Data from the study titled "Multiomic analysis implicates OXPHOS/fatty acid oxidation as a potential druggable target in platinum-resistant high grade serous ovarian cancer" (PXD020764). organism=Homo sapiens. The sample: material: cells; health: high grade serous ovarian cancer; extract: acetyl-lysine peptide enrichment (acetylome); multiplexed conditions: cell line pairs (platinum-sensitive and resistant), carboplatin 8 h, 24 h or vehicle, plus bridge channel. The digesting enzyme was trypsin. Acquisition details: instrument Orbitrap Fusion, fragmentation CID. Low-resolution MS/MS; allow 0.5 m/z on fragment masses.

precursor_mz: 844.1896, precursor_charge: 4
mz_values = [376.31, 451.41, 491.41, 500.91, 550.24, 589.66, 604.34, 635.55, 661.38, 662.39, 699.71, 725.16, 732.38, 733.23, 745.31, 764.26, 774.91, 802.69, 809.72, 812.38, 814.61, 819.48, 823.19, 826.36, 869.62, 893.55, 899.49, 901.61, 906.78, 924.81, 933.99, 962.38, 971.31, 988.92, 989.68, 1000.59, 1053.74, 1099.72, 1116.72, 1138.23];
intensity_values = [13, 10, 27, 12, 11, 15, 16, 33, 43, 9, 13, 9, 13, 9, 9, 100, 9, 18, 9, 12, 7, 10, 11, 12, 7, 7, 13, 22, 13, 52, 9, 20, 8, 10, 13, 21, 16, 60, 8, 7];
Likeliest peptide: (tmt)-SGGGSVGAVVVK(ac)QEPLEEDSPSSSSAGLDK(tmt)
P(correct): 0.99
Modifications: a TMT 6/10/11-plex tag on the N-terminus, acetylation on K12 and a TMT 6/10/11-plex tag on K30
Precursor mass error: -0.3 ppm
Matched intensity: 70%
Backbone bonds with an ion: 15 of 29
Protein match: Fos-related antigen 2 (FOSL2, P15408)
Position in protein: 211-240
Observed mass: 3372.729 Da
Matched peaks: y1 +K(tmt) (376.31), y2 +D (491.41), y3 +L (604.34), y4 +G (661.38), y5 +A (732.38), y6 +S (819.48), y7 +S (906.78), y10^2+ +PSS (589.66), y16^2+ (924.81), y19^2+ +K(ac)QE (1138.23), b9 (901.61), b10 +V (1000.59), b11 +V (1099.72), b12^2+ +K(ac) (635.55), b13^2+ +Q (699.71), b14^2+ +E (764.26), b15^2+ +P (812.38), b17^2+ or y25^3+ (933.99), y17^2+ or b18-H2O^2+ (988.92), y4 isotope (662.39)